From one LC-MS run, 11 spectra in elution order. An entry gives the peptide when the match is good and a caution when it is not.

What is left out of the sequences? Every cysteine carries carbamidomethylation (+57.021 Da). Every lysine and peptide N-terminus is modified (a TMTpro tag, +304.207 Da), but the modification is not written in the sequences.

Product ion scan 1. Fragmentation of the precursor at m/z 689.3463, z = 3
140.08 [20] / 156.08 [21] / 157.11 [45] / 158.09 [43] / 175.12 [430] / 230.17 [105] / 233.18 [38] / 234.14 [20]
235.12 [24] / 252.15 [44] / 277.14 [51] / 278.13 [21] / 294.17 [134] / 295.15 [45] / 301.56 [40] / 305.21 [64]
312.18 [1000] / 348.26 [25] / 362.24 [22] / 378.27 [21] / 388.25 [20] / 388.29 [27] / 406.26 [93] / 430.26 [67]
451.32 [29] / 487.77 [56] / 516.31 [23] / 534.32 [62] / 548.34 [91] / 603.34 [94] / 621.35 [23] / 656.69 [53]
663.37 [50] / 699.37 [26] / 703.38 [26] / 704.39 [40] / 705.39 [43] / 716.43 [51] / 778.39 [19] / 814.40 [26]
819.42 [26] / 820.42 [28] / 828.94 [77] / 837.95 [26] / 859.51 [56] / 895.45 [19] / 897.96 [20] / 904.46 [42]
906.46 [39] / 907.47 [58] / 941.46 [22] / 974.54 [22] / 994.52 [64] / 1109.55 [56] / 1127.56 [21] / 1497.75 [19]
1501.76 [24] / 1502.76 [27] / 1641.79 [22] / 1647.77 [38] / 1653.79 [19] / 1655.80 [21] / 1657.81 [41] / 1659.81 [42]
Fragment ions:
| m/z | ion |
|---|---|
| 175.12 | y1 +R |
| 312.18 | y2 +H |
| 859.51 | y4 +KN[Deamidated] |
| 430.26 | y4^2 |
| 974.54 | y5 +D |
| 487.77 | y5^2 |
| 406.26 | b1 +T |
| 534.32 | b2 +Q |
| 621.35 | b3 +S |
| 820.42 | b8^2 |
| 157.11 | y1-18 |
| 158.09 | y1-17 |
| 294.17 | y2-18 |
| 295.15 | y2-17 |
| 516.31 | b2-18 |
| 603.34 | b3-18 |
| 716.43 | b4-18 |
| 378.27 | a1 |
| 656.69 | precursor-98^3 |
| 548.34 | internal DK |
| 663.37 | internal DDK |
| 778.39 | internal DDKN[Deamidated] |
| 305.21 | cleaved tag |
Match: TQSIY[Phospho]DDKN[Deamidated]HR 0.50; none of these 0.50

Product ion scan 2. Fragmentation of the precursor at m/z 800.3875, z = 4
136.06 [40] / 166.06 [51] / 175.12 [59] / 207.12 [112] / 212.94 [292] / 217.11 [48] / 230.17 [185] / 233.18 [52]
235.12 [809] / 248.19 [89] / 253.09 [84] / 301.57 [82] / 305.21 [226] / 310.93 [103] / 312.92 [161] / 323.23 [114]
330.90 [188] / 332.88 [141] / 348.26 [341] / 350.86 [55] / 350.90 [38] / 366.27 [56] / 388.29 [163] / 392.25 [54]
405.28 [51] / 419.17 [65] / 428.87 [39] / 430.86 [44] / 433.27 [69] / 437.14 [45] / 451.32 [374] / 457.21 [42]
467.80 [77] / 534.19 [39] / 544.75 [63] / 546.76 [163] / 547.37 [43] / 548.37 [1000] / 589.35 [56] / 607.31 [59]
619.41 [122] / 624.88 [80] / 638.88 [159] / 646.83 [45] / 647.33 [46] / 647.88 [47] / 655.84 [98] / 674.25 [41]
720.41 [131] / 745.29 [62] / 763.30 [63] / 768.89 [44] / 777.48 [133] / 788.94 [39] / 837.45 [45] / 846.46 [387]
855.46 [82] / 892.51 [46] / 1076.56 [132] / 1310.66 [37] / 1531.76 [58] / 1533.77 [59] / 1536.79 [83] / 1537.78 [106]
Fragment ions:
| m/z | ion |
|---|---|
| 451.32 | y1 +K |
| 548.37 | y2 +P |
| 619.41 | y3 +A |
| 777.48 | y5 +GT |
| 892.51 | y6 +D |
| 433.27 | b1 +Q |
| 1537.78 | b8 |
| 1076.56 | y8-98 |
| 607.31 | y9-98^2 |
| 1310.66 | y10-98 |
| 655.84 | y10-98^2 |
| 467.80 | b3-98^2 |
| 589.35 | b6-98^2 |
| 638.88 | b7-98^2 |
| 720.41 | b8-98^2 |
| 788.94 | b9-98^2 |
| 846.46 | b10-98^2 |
| 405.28 | a1 |
| 305.21 | cleaved tag |
Match: QKS[Phospho]EGGVYHDPHS[Phospho]DDGTAPK at M+1 0.99
Protein match: Cyclin-dependent kinase-like 5 (Cdkl5, Q3UTQ8)
Residues whose order the peaks leave open: K2-Y8, H9-D14, G16-T17

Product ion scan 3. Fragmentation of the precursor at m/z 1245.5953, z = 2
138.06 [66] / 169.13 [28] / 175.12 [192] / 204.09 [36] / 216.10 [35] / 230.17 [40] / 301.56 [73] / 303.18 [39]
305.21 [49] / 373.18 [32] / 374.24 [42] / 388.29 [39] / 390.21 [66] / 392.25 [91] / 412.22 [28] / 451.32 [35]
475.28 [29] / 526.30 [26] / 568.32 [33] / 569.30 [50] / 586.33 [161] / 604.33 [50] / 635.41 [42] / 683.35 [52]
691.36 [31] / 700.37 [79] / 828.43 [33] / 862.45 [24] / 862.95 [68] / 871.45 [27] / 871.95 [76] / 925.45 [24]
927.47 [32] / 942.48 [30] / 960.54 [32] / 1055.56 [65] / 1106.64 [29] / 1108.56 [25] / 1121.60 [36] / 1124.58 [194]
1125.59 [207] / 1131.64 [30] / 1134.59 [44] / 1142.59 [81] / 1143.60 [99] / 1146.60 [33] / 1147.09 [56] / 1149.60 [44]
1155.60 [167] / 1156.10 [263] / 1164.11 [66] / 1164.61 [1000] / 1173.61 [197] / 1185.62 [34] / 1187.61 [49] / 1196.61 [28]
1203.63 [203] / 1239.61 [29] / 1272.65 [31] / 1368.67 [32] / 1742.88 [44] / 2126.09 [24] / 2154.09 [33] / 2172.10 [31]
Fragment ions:
| m/z | ion |
|---|---|
| 175.12 | y1 +R |
| 303.18 | y2 +Q |
| 390.21 | y3 +S |
| 586.33 | y5 +PV |
| 700.37 | y6 +N |
| 828.43 | y7 +Q |
| 942.48 | y8 +N |
| 1055.56 | y9 +L |
| 1142.59 | y10 +S |
| 392.25 | b1 +S |
| 373.18 | y3-17 |
| 568.32 | y5-18 |
| 569.30 | y5-17 |
| 683.35 | y6-17 |
| 925.45 | y8-17 |
| 1124.58 | y10-18 |
| 1239.61 | y11-18 |
| 862.45 | y15-98^2 |
| 475.28 | b2-64 |
| 604.33 | b3-64 |
| 1134.59 | b7-98 |
| 412.22 | internal PVSQ |
| 305.21 | cleaved tag |
| 862.95 | y15-98^2+i |
| 1125.59 | y10-18+i |
| 1143.60 | y10+i |
Match: SM[Oxidation]ES[Phospho]LRQDSLNQNPVSQR at M+1 0.65; SM[Oxidation]ESLRQDS[Phospho]LNQNPVSQR at M+1 0.25; S[Phospho]M[Oxidation]ESLRQDSLNQNPVSQR at M+1 0.10
Protein match: Glutamate receptor ionotropic, NMDA 2A (Grin2a, P35436)

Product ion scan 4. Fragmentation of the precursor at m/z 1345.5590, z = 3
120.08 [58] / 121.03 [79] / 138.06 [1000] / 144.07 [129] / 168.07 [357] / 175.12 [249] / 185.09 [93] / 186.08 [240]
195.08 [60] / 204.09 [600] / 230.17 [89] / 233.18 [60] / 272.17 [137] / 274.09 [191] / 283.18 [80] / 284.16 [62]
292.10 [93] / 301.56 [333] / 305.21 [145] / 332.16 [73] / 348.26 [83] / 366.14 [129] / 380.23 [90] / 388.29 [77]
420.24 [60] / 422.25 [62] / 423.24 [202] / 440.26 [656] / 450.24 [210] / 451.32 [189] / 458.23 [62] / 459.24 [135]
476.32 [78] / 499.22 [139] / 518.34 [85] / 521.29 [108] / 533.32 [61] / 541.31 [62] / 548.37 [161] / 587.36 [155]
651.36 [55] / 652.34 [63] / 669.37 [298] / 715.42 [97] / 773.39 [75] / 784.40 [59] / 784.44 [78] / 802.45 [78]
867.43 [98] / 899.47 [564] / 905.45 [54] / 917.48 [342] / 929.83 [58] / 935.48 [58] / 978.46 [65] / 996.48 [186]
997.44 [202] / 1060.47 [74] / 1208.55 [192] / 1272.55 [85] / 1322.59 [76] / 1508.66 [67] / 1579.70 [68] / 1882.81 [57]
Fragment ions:
| m/z | ion |
|---|---|
| 175.12 | y1 +R |
| 440.26 | y4 +PPA |
| 541.31 | y5 +T |
| 669.37 | y6 +Q |
| 784.40 | y7 +D |
| 1060.47 | y9 +EM[Oxidation] |
| 1272.55 | y11 +PD |
| 518.34 | b2 +GR |
| 422.25 | y4-18 |
| 423.24 | y4-17 |
| 651.36 | y6-18 |
| 652.34 | y6-17 |
| 867.43 | y8-64 |
| 996.48 | y9-64 |
| 1208.55 | y11-64 |
| 1322.59 | y12-64 |
| 1508.66 | y14-64 |
| 1579.70 | y15-64 |
| 1882.81 | y18-64 |
| 587.36 | b3-98 |
| 715.42 | b4-98 |
| 802.45 | b5-98 |
| 917.48 | b6-98 |
| 997.44 | b6-18 |
| 459.24 | b6-98^2 |
| 499.22 | b6-18^2 |
| 332.16 | internal PSF |
| 120.08 | imm F |
| 305.21 | cleaved tag |
Match: GRS[Phospho]QSDPSFLS[Phospho]DSSATSTDAGENPDEM[Oxidation]DQTPPAR at M+1 0.15; GRS[Phospho]QSDPSFLSDSS[Phospho]ATSTDAGENPDEM[Oxidation]DQTPPAR at M+1 0.15; GRS[Phospho]QSDPSFLSDS[Phospho]SATSTDAGENPDEM[Oxidation]DQTPPAR at M+1 0.15; GRS[Phospho]QSDPSFLSDSSATS[Phospho]TDAGENPDEM[Oxidation]DQTPPAR at M+1 0.10; none of these 0.45

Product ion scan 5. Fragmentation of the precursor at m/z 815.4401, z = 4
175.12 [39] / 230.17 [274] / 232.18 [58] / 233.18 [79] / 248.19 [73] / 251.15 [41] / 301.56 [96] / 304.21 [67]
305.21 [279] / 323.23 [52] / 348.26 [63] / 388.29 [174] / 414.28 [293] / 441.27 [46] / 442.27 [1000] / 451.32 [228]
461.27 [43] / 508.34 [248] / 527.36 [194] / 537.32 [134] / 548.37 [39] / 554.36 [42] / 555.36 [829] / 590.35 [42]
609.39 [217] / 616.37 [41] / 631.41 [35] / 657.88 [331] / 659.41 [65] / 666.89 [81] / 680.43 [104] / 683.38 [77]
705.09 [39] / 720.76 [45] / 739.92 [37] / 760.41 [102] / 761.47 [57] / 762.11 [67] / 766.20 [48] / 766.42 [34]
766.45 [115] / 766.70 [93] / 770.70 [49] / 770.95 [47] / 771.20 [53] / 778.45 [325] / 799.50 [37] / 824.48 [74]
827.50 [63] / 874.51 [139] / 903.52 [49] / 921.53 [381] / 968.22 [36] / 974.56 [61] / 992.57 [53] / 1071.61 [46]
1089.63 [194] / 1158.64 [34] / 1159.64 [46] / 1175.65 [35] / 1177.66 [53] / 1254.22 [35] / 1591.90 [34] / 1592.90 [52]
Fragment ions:
| m/z | ion |
|---|---|
| 451.32 | y1 +K |
| 508.34 | y2 +G |
| 609.39 | y3 +T |
| 680.43 | y4 +A |
| 824.48 | y6 +GS |
| 921.53 | y7 +P |
| 461.27 | y7^2 |
| 992.57 | y8 +A |
| 1089.63 | y9 +P |
| 761.47 | y10^2 +K |
| 874.51 | y12^2 +PE |
| 442.27 | b1 +H |
| 555.36 | b2 +L |
| 903.52 | y7-18 |
| 974.56 | y8-18 |
| 1071.61 | y9-18 |
| 778.45 | b5-98 |
| 616.37 | b9-98^2 |
| 414.28 | a1 |
| 527.36 | a2 |
| 659.41 | internal PEK |
| 827.50 | internal PEKPA |
| 305.21 | cleaved tag |
Match: HLPGS[Phospho]PSIRT[Phospho]PEKPAPGSATGK at M+1 0.85; HLPGSPS[Phospho]IRT[Phospho]PEKPAPGSATGK at M+1 0.10
Protein match: Ankyrin-2 (Ank2, Q8C8R3)
Residues whose order the peaks leave open: P3-T10, P11-E12, G17-S18

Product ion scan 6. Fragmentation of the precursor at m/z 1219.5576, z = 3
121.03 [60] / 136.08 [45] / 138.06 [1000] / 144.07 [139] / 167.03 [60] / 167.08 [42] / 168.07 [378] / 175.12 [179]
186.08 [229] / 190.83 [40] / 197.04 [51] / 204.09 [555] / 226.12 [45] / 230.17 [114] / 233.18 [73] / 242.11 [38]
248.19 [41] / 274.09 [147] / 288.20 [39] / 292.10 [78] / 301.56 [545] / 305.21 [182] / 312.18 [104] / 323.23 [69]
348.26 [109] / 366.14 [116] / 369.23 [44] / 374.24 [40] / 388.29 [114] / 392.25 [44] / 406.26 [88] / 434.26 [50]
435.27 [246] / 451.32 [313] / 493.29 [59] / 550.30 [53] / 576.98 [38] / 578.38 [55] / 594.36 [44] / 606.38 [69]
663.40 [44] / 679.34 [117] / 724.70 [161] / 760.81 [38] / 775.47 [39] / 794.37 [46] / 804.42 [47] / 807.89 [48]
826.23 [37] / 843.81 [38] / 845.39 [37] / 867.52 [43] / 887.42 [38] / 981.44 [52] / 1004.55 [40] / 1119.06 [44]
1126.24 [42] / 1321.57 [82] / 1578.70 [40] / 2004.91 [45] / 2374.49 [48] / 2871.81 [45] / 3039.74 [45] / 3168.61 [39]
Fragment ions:
| m/z | ion |
|---|---|
| 175.12 | y1 +R |
| 288.20 | y2 +I |
| 435.27 | y3 +F |
| 550.30 | y4 +D |
| 679.34 | y5 +E |
| 794.37 | y6 +D |
| 406.26 | b1 +T |
| 493.29 | b2 +S |
| 606.38 | b3 +I |
| 663.40 | b4 +G |
| 1119.06 | b15^2 |
| 1321.57 | y12-98 |
| 578.38 | a3 |
| 136.08 | imm Y |
| 305.21 | cleaved tag |
Match: TSIGSSSSEEYKQEDSQGS[Phospho]GEDEDFIR at M+1 0.55; TSIGSSSSEEYKQEDS[Phospho]QGSGEDEDFIR at M+1 0.30
Protein match: Protein piccolo (Pclo, Q9QYX7)

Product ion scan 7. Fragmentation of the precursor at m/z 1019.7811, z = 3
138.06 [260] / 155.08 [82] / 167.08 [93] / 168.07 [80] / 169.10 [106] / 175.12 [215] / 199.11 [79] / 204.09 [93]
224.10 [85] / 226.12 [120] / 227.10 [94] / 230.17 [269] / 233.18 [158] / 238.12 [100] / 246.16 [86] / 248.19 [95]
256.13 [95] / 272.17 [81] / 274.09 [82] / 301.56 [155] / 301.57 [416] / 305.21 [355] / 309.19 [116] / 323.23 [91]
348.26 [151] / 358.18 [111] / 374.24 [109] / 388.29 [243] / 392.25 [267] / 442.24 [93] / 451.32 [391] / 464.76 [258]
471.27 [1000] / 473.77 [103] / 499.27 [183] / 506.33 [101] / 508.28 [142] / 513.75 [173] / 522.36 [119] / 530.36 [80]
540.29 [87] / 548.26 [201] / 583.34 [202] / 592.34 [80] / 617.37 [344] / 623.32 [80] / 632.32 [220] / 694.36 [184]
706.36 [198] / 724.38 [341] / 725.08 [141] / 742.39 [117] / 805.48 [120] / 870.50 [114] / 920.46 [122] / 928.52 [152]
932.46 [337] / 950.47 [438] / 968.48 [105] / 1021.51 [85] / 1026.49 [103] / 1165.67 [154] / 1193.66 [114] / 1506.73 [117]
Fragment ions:
| m/z | ion |
|---|---|
| 175.12 | y1 +R |
| 246.16 | y2 +A |
| 471.27 | y5 +PGA |
| 392.25 | b1 +S |
| 358.18 | b3^2 +RS[Phospho] |
| 1026.49 | b6 +PVD |
| 513.75 | b6^2 |
| 540.29 | y6-98 |
| 724.38 | y8-98 |
| 950.47 | y10-98 |
| 1021.51 | y11-98 |
| 617.37 | b3-98 |
| 309.19 | b3-98^2 |
| 928.52 | b6-98 |
| 464.76 | b6-98^2 |
| 548.26 | b7-98^2 |
| 226.12 | internal PGA |
| 238.12 | internal PAS-18 |
| 256.13 | internal PAS |
| 305.21 | cleaved tag |
Match: SRS[Phospho]PVDS[Phospho]PVPASM[Oxidation]FAPEPSS[Phospho]PGAAR 0.65; SRS[Phospho]PVDSPVPAS[Phospho]M[Oxidation]FAPEPSS[Phospho]PGAAR 0.15; none of these 0.20

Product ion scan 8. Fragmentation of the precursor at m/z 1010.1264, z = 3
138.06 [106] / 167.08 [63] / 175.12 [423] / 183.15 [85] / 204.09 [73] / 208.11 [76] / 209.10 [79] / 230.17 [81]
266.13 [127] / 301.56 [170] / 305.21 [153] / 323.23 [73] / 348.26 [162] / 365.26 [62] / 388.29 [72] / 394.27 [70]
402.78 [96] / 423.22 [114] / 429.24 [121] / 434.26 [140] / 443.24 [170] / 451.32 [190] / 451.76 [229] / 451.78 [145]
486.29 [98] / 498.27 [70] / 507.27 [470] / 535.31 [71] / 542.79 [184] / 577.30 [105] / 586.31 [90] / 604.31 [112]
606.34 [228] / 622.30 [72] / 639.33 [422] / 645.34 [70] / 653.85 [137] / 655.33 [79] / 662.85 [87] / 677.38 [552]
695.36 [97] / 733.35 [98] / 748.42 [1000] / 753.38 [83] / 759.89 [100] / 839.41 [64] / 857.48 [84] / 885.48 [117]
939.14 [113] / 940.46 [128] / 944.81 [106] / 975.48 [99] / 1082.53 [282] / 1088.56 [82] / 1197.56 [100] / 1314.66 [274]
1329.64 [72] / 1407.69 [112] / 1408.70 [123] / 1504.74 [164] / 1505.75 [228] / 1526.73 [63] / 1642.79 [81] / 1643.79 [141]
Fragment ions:
| m/z | ion |
|---|---|
| 175.12 | y1 +R |
| 604.31 | y5 |
| 733.35 | y6 +E |
| 975.48 | y8 +IE |
| 1088.56 | y9 +I |
| 1314.66 | y11 +PE |
| 394.27 | b4^2 |
| 451.78 | b5^2 +N[Deamidated] |
| 1526.73 | y13-18 |
| 486.29 | b6-98^2 |
| 305.21 | cleaved tag |
Match: RGIRN[Deamidated]S[Phospho]GY[Phospho]DTEPEIIEETNVDR 0.85; none of these 0.15
Precursor error: +0.8 ppm
Residues whose order the peaks leave open: R1-R4, S6-E11, P12-E13, I15-E16, T18-D21

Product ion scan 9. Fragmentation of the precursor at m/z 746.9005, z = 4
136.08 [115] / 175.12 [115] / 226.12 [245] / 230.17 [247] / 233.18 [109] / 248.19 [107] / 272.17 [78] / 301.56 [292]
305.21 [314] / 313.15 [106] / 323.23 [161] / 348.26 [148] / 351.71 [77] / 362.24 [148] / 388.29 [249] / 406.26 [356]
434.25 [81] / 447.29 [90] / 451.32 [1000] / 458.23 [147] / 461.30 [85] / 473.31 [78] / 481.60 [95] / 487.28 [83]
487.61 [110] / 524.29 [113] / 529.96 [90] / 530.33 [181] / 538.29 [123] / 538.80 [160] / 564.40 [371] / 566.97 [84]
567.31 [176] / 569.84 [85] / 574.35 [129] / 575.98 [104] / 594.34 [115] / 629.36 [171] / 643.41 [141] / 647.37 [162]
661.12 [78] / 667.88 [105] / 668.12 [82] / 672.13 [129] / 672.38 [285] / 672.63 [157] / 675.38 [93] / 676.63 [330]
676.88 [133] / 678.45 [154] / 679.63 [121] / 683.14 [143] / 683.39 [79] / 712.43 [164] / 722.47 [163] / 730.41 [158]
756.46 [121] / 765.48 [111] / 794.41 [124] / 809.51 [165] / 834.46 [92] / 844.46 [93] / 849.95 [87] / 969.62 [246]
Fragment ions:
| m/z | ion |
|---|---|
| 451.32 | y1 +K |
| 473.31 | y5^2 |
| 447.29 | b2 +AA |
| 794.41 | b5 +M[Oxidation]EA |
| 530.33 | b3-64 |
| 730.41 | b5-64 |
| 348.26 | a1 |
| 305.21 | cleaved tag |
Match: AAM[Oxidation]EALQS[Phospho]QALHATSQQPLRK at M+1 0.10; AAM[Oxidation]EALQSQALHATS[Phospho]QQPLRK at M+1 0.10; AAM[Oxidation]EALQSQALHAT[Phospho]SQQPLRK at M+1 0.05; PQISKESSM[Oxidation]ERNPYFDK 0.05; none of these 0.70

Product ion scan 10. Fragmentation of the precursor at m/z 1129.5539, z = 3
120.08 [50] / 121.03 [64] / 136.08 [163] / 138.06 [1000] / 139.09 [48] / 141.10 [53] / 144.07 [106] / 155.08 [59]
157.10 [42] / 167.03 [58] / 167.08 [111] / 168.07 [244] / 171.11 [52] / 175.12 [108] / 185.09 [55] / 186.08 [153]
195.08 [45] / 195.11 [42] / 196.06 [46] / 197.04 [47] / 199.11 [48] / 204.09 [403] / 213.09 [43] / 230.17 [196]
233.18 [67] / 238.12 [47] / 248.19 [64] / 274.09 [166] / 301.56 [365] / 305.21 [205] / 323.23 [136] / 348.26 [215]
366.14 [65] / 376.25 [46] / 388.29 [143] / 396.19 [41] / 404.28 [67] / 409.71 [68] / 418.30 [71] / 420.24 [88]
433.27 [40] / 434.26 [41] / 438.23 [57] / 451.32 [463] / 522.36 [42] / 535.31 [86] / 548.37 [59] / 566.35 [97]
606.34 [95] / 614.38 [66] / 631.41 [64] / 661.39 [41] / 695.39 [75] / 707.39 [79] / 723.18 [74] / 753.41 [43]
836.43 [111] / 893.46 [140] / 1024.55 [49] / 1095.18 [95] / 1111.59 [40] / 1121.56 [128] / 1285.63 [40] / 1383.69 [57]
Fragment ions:
| m/z | ion |
|---|---|
| 451.32 | y1 +K |
| 566.35 | y2 +D |
| 695.39 | y3 +E |
| 1024.55 | y6 +SLE |
| 1111.59 | y7 +S |
| 535.31 | b2 +TE |
| 606.34 | b3 +A |
| 707.39 | b4 +T |
| 836.43 | b5 +Q[Deamidated] |
| 893.46 | b6 +G |
| 1121.56 | b8 +LD |
| 136.08 | imm Y |
| 305.21 | cleaved tag |
Match: TEATQ[Deamidated]GLDY[Phospho]VPSAGTISPTSSLEEDK at M+1 0.85; none of these 0.15
Protein match: Microtubule-associated protein 1A (Map1a, Q9QYR6)
Residues whose order the peaks leave open: T1-E2, L7-D8, Y9-T19, S21-E23

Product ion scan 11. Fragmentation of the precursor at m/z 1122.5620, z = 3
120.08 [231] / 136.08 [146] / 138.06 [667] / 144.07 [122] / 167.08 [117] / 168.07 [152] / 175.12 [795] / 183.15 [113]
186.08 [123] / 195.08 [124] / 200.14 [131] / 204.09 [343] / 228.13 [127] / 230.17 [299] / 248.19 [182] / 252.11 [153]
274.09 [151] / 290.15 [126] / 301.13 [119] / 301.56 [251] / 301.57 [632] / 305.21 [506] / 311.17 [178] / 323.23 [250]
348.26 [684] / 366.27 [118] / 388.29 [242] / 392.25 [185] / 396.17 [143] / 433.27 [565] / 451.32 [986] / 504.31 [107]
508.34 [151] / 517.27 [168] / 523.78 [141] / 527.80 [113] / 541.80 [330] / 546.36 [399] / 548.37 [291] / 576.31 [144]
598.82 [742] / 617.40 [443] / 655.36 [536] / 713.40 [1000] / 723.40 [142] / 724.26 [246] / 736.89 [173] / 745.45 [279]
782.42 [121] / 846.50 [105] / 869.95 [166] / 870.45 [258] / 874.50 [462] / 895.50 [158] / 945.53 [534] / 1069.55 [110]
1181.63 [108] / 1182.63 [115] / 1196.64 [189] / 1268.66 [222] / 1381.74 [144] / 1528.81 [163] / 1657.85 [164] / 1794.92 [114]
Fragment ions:
| m/z | ion |
|---|---|
| 175.12 | y1 +R |
| 290.15 | y2 +D |
| 517.27 | y4 +NI |
| 713.40 | y6 +PV |
| 433.27 | b1 +Q |
| 546.36 | b2 +L |
| 617.40 | b3 +A |
| 745.45 | b4 +Q |
| 874.50 | b5 +E |
| 945.53 | b6 +A |
| 541.80 | b7^2 +H |
| 1196.64 | b8 +N |
| 598.82 | b8^2 |
| 655.36 | b9^2 +I |
| 736.89 | b10^2 +Y |
| 869.95 | b12^2 +HE |
| 782.42 | y7-98 |
| 895.50 | y8-98 |
| 1181.63 | y11-98 |
| 1268.66 | y12-98 |
| 1381.74 | y13-98 |
| 1528.81 | y14-98 |
| 1657.85 | y15-98 |
| 1794.92 | y16-98 |
| 846.50 | a5 |
| 200.14 | internal NI-28 |
| 228.13 | internal NI |
| 252.11 | internal HN |
| 301.13 | internal YH |
| 311.17 | internal PVN |
| 120.08 | imm F |
| 136.08 | imm Y |
| 305.21 | cleaved tag |
| 870.45 | b12^2+i |
| 1182.63 | y11-98+i |
Match: QLAQEAHNIYHEFLSSQALS[Phospho]PVNIDR at M+1 0.99
Protein match: Regulator of G-protein signaling 14 (Rgs14, P97492)
Residues whose order the peaks leave open: H11-E12, F13-S20, P21-V22, N23-I24

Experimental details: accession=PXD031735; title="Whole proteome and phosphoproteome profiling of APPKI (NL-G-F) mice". Derived from Mus musculus. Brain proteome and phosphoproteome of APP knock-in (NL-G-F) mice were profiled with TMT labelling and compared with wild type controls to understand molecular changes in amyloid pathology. The sample: material: brain. Protease: trypsin. The instrument was Q Exactive HF, and the fragmentation method was HCD.